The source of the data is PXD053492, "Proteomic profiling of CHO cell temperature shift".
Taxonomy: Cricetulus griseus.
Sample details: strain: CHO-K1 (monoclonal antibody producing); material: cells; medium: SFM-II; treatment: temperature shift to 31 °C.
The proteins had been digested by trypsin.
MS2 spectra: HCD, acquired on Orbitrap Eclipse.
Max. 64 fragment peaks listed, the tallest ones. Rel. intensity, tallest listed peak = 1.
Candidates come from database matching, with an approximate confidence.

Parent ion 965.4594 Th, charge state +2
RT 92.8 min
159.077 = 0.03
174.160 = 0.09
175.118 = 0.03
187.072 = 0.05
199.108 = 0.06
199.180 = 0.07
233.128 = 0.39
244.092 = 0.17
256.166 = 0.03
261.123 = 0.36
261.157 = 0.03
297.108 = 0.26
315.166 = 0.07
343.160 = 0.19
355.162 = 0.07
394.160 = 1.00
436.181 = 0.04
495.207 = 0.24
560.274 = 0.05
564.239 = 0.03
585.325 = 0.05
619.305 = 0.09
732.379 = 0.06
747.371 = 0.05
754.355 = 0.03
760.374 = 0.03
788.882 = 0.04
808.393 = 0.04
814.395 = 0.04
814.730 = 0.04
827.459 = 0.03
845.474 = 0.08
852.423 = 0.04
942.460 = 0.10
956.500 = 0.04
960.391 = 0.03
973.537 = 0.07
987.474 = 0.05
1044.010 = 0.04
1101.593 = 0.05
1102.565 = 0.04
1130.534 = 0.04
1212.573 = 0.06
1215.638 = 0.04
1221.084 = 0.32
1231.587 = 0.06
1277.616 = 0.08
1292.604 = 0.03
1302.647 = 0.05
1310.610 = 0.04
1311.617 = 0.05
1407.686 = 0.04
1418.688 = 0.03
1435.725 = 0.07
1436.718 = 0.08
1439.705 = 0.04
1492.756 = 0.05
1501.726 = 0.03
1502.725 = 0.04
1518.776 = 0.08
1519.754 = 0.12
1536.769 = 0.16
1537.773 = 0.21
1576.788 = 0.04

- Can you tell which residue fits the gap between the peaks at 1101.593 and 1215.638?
  The peaks are 114.045 apart, matching asparagine (N) with residue mass 114.043.

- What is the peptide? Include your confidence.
  1. LIKDDFLQQNGYTPYD (confidence 99%)

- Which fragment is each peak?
  199.11 int. TP
199.18 a2
233.13 int. PY-CO
261.12 int. PY
261.16 int. FL
297.11 y2
394.16 y3
436.18 int. NGYT
495.21 y4
585.33 b5
760.37 b13-NH3(2+)
827.46 b7-H2O
845.47 b7
956.50 b8-NH3
973.54 b8
1101.59 b9
1215.64 b10
1418.69 b12-NH3
1435.73 b12
1436.72 b12 M+1
1518.78 b13-H2O
1519.75 b13-NH3
1536.77 b13
1537.77 b13 M+1

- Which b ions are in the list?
  b5, b7, b8, b9, b10, b12 and b13.

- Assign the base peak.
  That's y3 at m/z 394.160, in other words the last 3 residues (PYD), charge 1+.

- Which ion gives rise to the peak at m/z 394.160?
  That's y3 at m/z 394.160, in other words the last 3 residues (PYD), charge 1+.